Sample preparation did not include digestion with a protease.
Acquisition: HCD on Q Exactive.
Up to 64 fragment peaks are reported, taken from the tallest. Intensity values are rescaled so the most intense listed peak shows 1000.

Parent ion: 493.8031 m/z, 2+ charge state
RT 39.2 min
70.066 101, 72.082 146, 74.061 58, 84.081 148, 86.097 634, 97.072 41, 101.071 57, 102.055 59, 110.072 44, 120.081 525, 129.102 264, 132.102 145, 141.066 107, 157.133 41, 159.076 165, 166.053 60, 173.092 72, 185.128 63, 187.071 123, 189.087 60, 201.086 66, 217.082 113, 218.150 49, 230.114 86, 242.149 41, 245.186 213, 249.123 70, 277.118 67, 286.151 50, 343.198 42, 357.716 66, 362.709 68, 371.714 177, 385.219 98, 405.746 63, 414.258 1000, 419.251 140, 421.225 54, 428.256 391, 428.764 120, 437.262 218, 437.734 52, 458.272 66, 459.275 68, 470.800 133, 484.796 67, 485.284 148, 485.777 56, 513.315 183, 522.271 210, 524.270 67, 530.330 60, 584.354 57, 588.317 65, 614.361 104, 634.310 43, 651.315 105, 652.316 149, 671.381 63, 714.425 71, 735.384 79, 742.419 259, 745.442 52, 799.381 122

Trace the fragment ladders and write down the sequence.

For precursor m/z 493.8031 and charge 2+: neutral mass 985.592 Da.

b series read N-terminus first; origin at a proton (1.007):
b2 286.151: +285.144 = a gap (could be E + R, or V + W, in either order)
b3 385.219: +99.068 = V
b4 513.315: +128.096 = K
b5 614.361: +101.046 = T
b6 671.381: +57.020 = G
b7 742.419: +71.038 = A
Subtracting water and the last b ion from MH+: 226.17 = perhaps L/I + L/I

So far the sequence reads <gap 285.144>VKTGA<gap 226.17>, with masses in place of the unread parts.

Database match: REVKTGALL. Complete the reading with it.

The gap of 285.144 is RE, calculated 285.144.
The gap of 226.17 is LL, calculated 226.168.
Peptide mass: 985.592 Da (calculated).

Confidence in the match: 0.98
Peak annotations:
  132.102 y1 +L
  245.186 y2 +L
  286.151 b2 +RE
  385.219 b3 +V
  513.315 b4 +K
  614.361 b5 +T
  671.381 b6 +G
  742.419 b7 +A
  371.714 b7++
  428.256 b8++ +L
  362.709 b7-H2O++
  419.251 b8-H2O++
  714.425 a7
  484.796 precursor-H2O++
  230.114 internal TGA
  242.149 internal GAL
  343.198 internal TGAL
  72.082 immonium V
  74.061 immonium T
  84.081 immonium K-NH3
  86.097 immonium L/I
  102.055 immonium E